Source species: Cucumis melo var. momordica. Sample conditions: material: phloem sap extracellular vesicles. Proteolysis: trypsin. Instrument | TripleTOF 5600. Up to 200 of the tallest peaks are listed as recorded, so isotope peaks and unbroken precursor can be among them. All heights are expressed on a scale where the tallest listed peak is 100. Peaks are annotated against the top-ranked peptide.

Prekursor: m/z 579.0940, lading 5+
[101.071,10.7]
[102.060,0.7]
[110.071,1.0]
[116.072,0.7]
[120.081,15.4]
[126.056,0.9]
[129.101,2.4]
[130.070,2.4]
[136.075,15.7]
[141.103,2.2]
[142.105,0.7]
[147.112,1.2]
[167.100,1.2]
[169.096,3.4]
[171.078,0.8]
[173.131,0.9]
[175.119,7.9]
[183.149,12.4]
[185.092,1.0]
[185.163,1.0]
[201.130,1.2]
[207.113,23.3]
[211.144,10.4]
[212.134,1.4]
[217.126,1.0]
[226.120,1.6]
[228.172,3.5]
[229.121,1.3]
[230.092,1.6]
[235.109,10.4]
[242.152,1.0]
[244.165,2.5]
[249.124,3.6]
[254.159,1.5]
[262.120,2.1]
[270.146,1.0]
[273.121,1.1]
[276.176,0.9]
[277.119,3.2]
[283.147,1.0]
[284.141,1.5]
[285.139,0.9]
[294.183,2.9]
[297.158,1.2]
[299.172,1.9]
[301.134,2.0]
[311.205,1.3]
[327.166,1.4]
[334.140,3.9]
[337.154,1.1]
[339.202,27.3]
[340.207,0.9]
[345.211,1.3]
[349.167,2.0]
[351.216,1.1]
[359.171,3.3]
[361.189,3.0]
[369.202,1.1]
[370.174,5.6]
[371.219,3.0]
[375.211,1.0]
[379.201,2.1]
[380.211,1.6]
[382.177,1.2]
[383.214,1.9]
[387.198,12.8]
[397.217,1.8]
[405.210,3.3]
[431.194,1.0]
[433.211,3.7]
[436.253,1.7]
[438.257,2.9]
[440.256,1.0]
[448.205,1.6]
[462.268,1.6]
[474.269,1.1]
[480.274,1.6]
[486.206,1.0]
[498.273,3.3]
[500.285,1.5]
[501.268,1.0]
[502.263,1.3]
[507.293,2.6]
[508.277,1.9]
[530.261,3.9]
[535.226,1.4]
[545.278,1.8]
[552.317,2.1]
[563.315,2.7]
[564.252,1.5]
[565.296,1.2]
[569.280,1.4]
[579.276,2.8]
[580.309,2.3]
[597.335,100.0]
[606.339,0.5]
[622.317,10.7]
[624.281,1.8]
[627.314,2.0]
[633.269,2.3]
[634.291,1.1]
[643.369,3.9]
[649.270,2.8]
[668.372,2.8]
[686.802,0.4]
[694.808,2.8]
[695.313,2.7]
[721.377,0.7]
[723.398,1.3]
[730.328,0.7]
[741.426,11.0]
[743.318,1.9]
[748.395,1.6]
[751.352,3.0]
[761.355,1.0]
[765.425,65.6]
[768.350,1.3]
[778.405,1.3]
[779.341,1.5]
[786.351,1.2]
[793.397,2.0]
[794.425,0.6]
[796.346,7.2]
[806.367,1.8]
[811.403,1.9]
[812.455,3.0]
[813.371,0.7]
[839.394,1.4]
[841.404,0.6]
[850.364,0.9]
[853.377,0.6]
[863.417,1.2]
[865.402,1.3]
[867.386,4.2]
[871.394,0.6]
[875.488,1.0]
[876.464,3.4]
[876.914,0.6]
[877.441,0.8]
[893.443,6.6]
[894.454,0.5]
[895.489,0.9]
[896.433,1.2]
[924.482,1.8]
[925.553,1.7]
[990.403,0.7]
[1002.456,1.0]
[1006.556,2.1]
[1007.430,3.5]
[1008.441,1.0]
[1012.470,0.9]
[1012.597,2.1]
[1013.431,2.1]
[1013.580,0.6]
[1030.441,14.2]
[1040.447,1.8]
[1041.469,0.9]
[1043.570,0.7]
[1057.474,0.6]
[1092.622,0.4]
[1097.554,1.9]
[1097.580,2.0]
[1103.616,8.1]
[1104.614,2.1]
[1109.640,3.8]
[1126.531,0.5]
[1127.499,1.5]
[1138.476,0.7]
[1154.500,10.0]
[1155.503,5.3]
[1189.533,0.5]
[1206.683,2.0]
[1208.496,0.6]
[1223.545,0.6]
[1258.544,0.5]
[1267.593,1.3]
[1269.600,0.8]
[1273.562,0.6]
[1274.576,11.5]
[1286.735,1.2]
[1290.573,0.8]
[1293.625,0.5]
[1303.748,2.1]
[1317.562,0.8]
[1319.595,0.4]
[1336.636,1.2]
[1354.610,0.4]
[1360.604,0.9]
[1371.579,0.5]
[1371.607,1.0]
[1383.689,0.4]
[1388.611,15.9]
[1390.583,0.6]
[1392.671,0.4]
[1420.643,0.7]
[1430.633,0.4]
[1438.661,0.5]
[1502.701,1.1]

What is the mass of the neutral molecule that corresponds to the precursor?
The expression (m/z − 1.00728) × 5 evaluates to 2890.434 Da.

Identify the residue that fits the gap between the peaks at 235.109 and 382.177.
The difference is 147.068, which corresponds to phenylalanine (F), residue mass 147.068.

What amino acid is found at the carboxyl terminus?
R (arginine).

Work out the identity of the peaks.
{"101.071": "Imm-Q", "110.071": "Imm-H", "120.081": "Imm-F", "136.075": "Imm-Y", "141.103": "int PA-CO", "169.096": "int PA", "175.119": "y1+", "183.149": "int PL-CO", "207.113": "a2+", "211.144": "int PL", "226.120": "int QP", "235.109": "b2+", "242.152": "int LQ", "262.120": "int FN", "273.121": "y2-NH3+", "297.158": "int QPA", "299.172": "y5++", "339.202": "int PLQ", "340.207": "int PLQ M+1", "359.171": "int PFN", "370.174": "y3-NH3+", "382.177": "b3+", "383.214": "y7++", "387.198": "y3+", "500.285": "y4+", "507.293": "int PLQPA", "552.317": "y10++", "564.252": "b9++", "597.335": "y5+", "643.369": "y12-H2O++", "668.372": "y6+", "694.808": "b11++", "695.313": "b11++ M+1", "721.377": "y19+++", "730.328": "b6+", "748.395": "y7-NH3+", "751.352": "b12++", "765.425": "y7+", "786.351": "b13-NH3++", "850.364": "b7-NH3+", "867.386": "b7+", "875.488": "y8-H2O+", "876.464": "y8-NH3+", "1002.456": "a8+", "1006.556": "y9+", "1013.431": "b8-NH3+", "1030.441": "b8+", "1103.616": "y10+", "1104.614": "y10+ M+1", "1127.499": "b9+", "1274.576": "b10+", "1286.735": "y12-NH3+", "1303.748": "y12+", "1371.579": "b11-NH3+", "1388.611": "b11+"}

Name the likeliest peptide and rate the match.
- AYFNSFHYPFNISTVPLQPAPLPDR (99%)